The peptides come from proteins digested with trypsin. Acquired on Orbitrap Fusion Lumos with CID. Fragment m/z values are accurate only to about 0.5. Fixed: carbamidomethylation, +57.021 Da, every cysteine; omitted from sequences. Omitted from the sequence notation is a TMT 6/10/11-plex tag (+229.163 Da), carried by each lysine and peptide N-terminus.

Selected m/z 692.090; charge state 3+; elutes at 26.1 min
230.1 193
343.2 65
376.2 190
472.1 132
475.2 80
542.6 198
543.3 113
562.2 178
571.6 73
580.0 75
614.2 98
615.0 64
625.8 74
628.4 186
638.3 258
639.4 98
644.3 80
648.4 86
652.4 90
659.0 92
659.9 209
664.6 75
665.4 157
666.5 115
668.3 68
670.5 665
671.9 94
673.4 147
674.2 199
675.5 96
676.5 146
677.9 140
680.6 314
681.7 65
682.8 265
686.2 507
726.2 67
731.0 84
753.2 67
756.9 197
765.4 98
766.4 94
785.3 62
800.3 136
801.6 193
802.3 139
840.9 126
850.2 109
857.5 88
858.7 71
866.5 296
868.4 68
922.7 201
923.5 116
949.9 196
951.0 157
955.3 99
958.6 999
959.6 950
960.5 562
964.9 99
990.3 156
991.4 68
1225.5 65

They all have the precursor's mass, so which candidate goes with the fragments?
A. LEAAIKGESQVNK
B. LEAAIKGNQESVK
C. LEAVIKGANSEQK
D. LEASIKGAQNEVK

Answer: B
Series b and y, matched ions: 14 for A, 19 for B, 9 for C and 12 for D.

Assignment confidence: almost certain
Assignments:
mz,ion
376.2,y1+
475.2,y2+
562.2,y3+
990.3,y7+
731.0,y9++
866.5,y12++
343.2,b1+
472.1,b2+
543.3,b3+
614.2,b4+
571.6,b7++
628.4,b8++
756.9,b10++
800.3,b11++
850.2,b12++
673.4,y4-H2O+
665.4,y8-H2O++
840.9,b12-H2O++
674.2,y8++ or y4-NH3+
802.3,y5-NH3+ or y11++
686.2,precursor-H2O+++
991.4,y7+ iso1